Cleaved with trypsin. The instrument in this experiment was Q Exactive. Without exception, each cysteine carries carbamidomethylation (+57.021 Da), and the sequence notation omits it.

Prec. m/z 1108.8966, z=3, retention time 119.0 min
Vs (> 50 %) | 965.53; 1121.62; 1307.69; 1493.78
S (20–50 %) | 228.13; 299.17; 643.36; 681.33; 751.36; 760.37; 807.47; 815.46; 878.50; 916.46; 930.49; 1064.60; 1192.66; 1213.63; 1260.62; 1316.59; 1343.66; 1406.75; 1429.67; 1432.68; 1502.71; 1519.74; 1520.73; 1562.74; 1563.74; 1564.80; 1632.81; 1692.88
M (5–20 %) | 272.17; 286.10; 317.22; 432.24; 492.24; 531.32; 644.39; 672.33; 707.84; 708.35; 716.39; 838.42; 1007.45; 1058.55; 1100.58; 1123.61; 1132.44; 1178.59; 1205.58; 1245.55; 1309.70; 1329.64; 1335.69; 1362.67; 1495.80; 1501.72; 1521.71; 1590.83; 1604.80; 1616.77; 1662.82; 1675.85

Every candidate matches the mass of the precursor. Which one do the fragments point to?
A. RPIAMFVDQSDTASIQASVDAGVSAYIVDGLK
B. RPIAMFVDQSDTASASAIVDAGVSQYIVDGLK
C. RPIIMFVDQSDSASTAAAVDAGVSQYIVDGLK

Choice A, RPIAMFVDQSDTASIQASVDAGVSAYIVDGLK.

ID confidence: very high, 99%
Fragment annotation:
228.13,int AGV
317.22,y3
432.24,y4
531.32,y5
644.39,y6
672.33,b12-H2O^2
681.33,b12^2
707.84,b13-H2O^2
708.35,b13-H2O^2 M+1
716.39,b6
751.36,b14-H2O^2
760.37,b14^2
807.47,y7
815.46,b7
838.42,y17-NH3^2
878.50,y8
916.46,b17^2
930.49,b8
965.53,y9
1058.55,b9
1064.60,y10
1121.62,y11
1192.66,y12
1260.62,b11
1307.69,y13
1343.66,b12-H2O
1406.75,y14
1432.68,b13
1493.78,y15
1501.72,b14-H2O
1502.71,b14-NH3
1519.74,b14
1520.73,b14 M+1
1564.80,y16
1632.81,b15
1675.85,y17-NH3
1692.88,y17